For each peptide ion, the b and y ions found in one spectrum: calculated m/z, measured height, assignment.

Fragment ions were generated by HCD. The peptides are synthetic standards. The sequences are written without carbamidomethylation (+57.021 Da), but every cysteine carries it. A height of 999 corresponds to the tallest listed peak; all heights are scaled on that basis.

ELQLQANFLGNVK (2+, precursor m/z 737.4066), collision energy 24
147.113	124	y1
243.134	113	b2
246.181	93	y2
360.224	82	y3
371.193	639	b3
417.246	443	y4
484.277	206	b4
495.772	41	y9^2+
530.330	206	y5
552.314	72	y10^2+
612.335	113	b5
616.343	340	y11^2+
672.885	41	y12^2+
677.398	185	y6
683.372	93	b6
791.441	474	y7
797.415	21	b7
862.478	999	y8
944.484	41	b8
990.537	865	y9
1057.568	41	b9
1103.621	649	y10
1114.589	10	b10
1228.632	10	b11
1231.679	124	y11
1327.700	31	b12

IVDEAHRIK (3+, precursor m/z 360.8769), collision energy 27
147.113	50	y1
213.160	40	b2
260.197	30	y2
277.182	50	y4^2+
312.701	120	y5^2+
377.222	190	y6^2+
411.217	10	b7^2+
416.298	80	y3
434.735	759	y7^2+
484.270	999	y8^2+
553.357	180	y4
624.394	160	y5
753.437	90	y6
821.426	30	b7
868.464	90	y7

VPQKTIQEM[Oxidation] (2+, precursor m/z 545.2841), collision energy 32
166.053	440	y1
197.128	70	b2
295.096	130	y2
325.187	20	b3
423.154	90	y3
453.282	30	b4
495.750	999	y8^2+
536.238	20	y4
554.330	30	b5
637.286	30	y5
667.414	20	b6
765.381	180	y6
795.472	60	b7
893.440	150	y7
924.515	40	b8
990.492	110	y8

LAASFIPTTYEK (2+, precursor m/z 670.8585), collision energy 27
147.113	20	y1
185.128	649	b2
256.166	190	b3
276.155	20	y2
343.198	80	b4
369.687	30	y6^2+
439.219	40	y3
490.266	150	b5
540.266	30	y4
603.350	50	b6
641.314	20	y5
738.367	999	y6
851.451	240	y7
998.519	160	y8
1085.551	200	y9
1156.589	240	y10
1227.626	60	y11

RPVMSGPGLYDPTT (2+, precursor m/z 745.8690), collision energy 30
120.066	20	y1
221.113	90	y2
254.161	10	b2
318.166	639	y3
353.230	30	b3
391.703	40	b8^2+
433.193	130	y4
448.245	80	b9^2+
484.270	50	b4
529.776	10	b10^2+
571.302	40	b5
587.290	60	b11^2+
628.324	70	b6
635.816	30	b12^2+
686.340	20	b13^2+
782.398	130	b8
863.415	10	y8
895.482	220	b9
1058.545	280	b10
1173.572	999	b11

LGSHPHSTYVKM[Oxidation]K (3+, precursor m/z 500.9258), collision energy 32
147.113	100	y1
171.113	200	b2
294.148	290	y2
315.161	140	b6^2+
342.691	80	y5^2+
358.677	40	b7^2+
393.215	30	y6^2+
395.204	180	b4
409.201	100	b8^2+
422.243	150	y3
436.731	90	y7^2+
490.733	30	b9^2+
492.257	30	b5
505.260	80	y8^2+
521.312	160	y4
553.787	559	y9^2+
604.315	50	b11^2+
622.316	100	y10^2+
629.315	170	b6
665.832	120	y11^2+
684.375	160	y5
694.343	999	y12^2+
785.423	100	y6
872.455	180	y7
1009.514	80	y8
1079.527	80	b10
1106.566	300	y9

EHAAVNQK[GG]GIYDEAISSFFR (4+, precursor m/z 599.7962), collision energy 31
175.119	50	y1
267.109	80	b2
322.187	50	y2
338.146	60	b3
378.706	30	y6^2+
409.183	70	b4
469.256	160	y3
496.749	30	b8^2+
508.251	120	b5
525.260	20	b9^2+
556.288	280	y4
581.802	50	b10^2+
622.294	50	b6
643.320	999	y5
663.333	40	b11^2+
720.847	80	b12^2+
750.353	80	b7
756.404	220	y6
785.368	140	b13^2+
820.887	170	b14^2+
827.441	50	y7
992.491	20	b8
994.497	50	y16^2+
1162.596	20	b10

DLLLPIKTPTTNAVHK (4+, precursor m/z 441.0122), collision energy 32
147.113	310	y1
229.118	569	b2
284.172	330	y2
284.664	40	y5^2+
335.188	30	y6^2+
342.202	280	b3
383.240	130	y3
434.238	190	y8^2+
436.254	999	y12^3+
454.277	180	y4
455.286	60	b4
473.949	40	y13^3+
484.762	100	y9^2+
548.809	430	y10^2+
568.320	240	y5
605.351	160	y11^2+
653.878	679	y12^2+
654.382	559	b12^2+
669.368	200	y6
710.420	40	y13^2+
770.416	70	y7
867.468	679	y8
968.516	350	y9
1096.611	140	y10

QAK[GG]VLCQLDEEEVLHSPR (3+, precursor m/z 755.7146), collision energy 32
175.119	160	y1
200.103	90	b2
248.635	190	y4^2+
272.172	400	y2
305.177	130	y5^2+
354.711	60	y6^2+
359.204	989	y3
407.716	30	b6^2+
419.233	50	y7^2+
442.241	250	b3
483.754	90	y8^2+
496.263	999	y4
548.275	130	y9^2+
605.789	120	y10^2+
609.347	969	y5
662.331	130	y11^2+
708.415	509	y6
726.360	100	y12^2+
806.375	470	y13^2+
814.424	70	b6
837.458	539	y7
862.917	390	y14^2+
912.451	170	y15^2+
942.483	50	b7
966.500	470	y8
1033.520	70	y16^2+
1095.543	470	y9
1210.570	759	y10
1323.654	360	y11
1451.713	100	y12
1611.743	90	y13

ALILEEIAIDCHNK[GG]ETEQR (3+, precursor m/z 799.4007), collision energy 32
175.119	370	y1
185.128	859	b2
298.213	549	b3
303.178	380	y2
533.268	380	y4
578.279	170	y8^2+
658.294	380	y9^2+
662.310	270	y5
715.807	470	y10^2+
772.350	539	y11^2+
807.868	999	y12^2+
864.410	410	y13^2+
904.448	220	y6
928.931	430	y14^2+
993.453	759	y15^2+
1018.491	509	y7
1049.995	490	y16^2+
1155.550	250	y8
1315.581	400	y9
1430.608	480	y10

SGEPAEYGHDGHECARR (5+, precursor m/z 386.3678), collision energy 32
145.061	240	b2
175.119	450	y1
274.103	150	b3
276.801	50	y6^3+
281.648	80	y4^2+
295.808	50	y7^3+
334.151	30	y8^3+
346.169	100	y5^2+
371.156	120	b4
379.837	529	y9^3+
398.844	370	y10^3+
414.698	140	y6^2+
442.193	130	b5
443.209	999	y7^2+
453.199	190	y11^3+
496.213	50	y12^3+
500.723	739	y8^2+
519.892	70	y13^3+
562.288	60	y4
569.252	160	y9^2+
571.236	50	b6
597.763	490	y10^2+
679.294	280	y11^2+
743.816	70	y12^2+
779.334	90	y13^2+
885.411	40	y7

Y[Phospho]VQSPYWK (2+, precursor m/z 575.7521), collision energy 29
147.113	190	y1
297.158	60	y4^2+
333.192	310	y2
343.105	350	b2
404.703	20	y6^2+
454.237	30	y7^2+
471.164	220	b3
496.255	120	y3
558.196	80	b4
593.308	699	y4
680.340	999	y5
808.399	809	y6
907.467	80	y7
1004.391	10	b7

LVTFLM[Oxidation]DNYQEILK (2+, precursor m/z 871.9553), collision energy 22
147.113	143	y1
213.160	166	b2
260.197	214	y2
314.207	143	b3
373.281	95	y3
461.276	95	b4
502.324	119	y4
574.360	119	b5
630.382	71	y5
641.821	143	y10^2+
715.355	238	y11^2+
721.395	71	b6
765.879	999	y12^2+
793.445	71	y6
815.413	48	y13^2+
836.422	48	b7
907.488	95	y7
1022.515	190	y8
1113.529	24	b9
1169.551	357	y9
1241.587	24	b10
1282.635	214	y10
1370.630	48	b11
1429.703	95	y11
1483.714	71	b12
1530.751	95	y12
1596.798	48	b13